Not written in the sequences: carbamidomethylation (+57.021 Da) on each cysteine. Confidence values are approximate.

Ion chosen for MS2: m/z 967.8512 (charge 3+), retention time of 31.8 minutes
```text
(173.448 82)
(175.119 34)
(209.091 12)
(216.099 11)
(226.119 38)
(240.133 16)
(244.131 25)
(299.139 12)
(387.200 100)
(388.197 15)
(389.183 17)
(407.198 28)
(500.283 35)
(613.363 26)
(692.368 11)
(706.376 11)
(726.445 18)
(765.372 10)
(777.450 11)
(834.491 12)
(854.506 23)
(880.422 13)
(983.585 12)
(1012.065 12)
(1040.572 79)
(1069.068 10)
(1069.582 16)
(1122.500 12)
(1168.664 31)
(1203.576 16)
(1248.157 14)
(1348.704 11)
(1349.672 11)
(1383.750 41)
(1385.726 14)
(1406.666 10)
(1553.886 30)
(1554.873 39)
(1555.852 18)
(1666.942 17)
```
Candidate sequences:
- DKYGTSLDQNLLGISQKGEQIIIPDR - very high
PTMs: none; Molecular formula: C126H209N35O43; Monoisotopic mass: 2900.5244 Da; Intensity explained: 65%; Species: Fusobacterium nucleatum
Assigned peaks:
```text
(173.448 82) "unassigned"
(175.119 34) "y1"
(209.091 12) "unassigned"
(216.099 11) "int SQ"
(226.119 38) "b2-H2O"
(240.133 16) "unassigned"
(244.131 25) "b2"
(299.139 12) "unassigned"
(387.200 100) "y3"
(388.197 15) "unassigned"
(389.183 17) "b3-H2O"
(407.198 28) "b3"
(500.283 35) "y4"
(613.363 26) "y5"
(692.368 11) "unassigned"
(706.376 11) "unassigned"
(726.445 18) "y6"
(765.372 10) "b7"
(777.450 11) "y14(2+)"
(834.491 12) "unassigned"
(854.506 23) "y7"
(880.422 13) "b8"
(983.585 12) "unassigned"
(1012.065 12) "unassigned"
(1040.572 79) "y9"
(1069.068 10) "y19(2+)"
(1069.582 16) "unassigned"
(1122.500 12) "b10"
(1168.664 31) "y10"
(1203.576 16) "unassigned"
(1248.157 14) "y23(2+)"
(1348.704 11) "unassigned"
(1349.672 11) "unassigned"
(1383.750 41) "y12"
(1385.726 14) "unassigned"
(1406.666 10) "unassigned"
(1553.886 30) "y14"
(1554.873 39) "unassigned"
(1555.852 18) "unassigned"
(1666.942 17) "y15"
```

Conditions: The sample is from Fusobacterium nucleatum subsp. nucleatum ATCC 23726. Recorded for this sample: strain: ATCC 23726. Digestion of the proteins employed trypsin. The spectra come from Orbitrap Fusion, and fragmentation was by HCD.